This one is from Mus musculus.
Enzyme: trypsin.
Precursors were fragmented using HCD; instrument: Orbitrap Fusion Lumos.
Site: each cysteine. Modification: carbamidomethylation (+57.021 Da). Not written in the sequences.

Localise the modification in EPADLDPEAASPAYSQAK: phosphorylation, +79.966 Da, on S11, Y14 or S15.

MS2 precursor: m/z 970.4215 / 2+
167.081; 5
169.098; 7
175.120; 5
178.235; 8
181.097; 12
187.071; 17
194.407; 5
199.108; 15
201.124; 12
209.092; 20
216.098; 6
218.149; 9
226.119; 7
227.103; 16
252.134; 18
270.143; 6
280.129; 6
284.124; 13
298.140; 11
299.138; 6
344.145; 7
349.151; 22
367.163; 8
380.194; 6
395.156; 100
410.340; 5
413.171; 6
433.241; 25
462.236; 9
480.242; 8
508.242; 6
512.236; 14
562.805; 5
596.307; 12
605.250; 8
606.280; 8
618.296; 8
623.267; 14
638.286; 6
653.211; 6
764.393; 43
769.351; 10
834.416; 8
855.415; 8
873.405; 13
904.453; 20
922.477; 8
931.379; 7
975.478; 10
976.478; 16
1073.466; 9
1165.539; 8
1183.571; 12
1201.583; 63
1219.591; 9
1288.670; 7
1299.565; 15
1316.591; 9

Modification site S11, peptide EPADLDPEAAS(ph)PAYSQAK. Looking at y(5) at 596.307 and y(7) at 764.393, the match is with S11, not with Y14. S11 fits y(4) at 433.241, y(5) at 596.307 and y(7) at 764.393; the alternative, S15, fails to.

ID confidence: very strong
Assignments:
218.149: y(2) +AK
433.241: y(4) +SQ
596.307: y(5) +Y
764.393: y(7) +PA
1073.466: y(10) +AAS(ph)
1299.565: y(12) +PE
227.103: b(2) +EP
298.140: b(3) +A
413.171: b(4) +D
201.124: y(2)-NH3
904.453: y(9)-H3PO4
1201.583: y(12)-H3PO4
209.092: b(2)-H2O
280.129: b(3)-H2O
395.156: b(4)-H2O
508.242: b(5)-H2O
623.267: b(6)-H2O
199.108: a(2)
270.143: a(3)
169.098: PA internal
187.071: AD internal
216.098: SQ internal
284.124: PAD internal
344.145: DLD internal
512.236: PADLD internal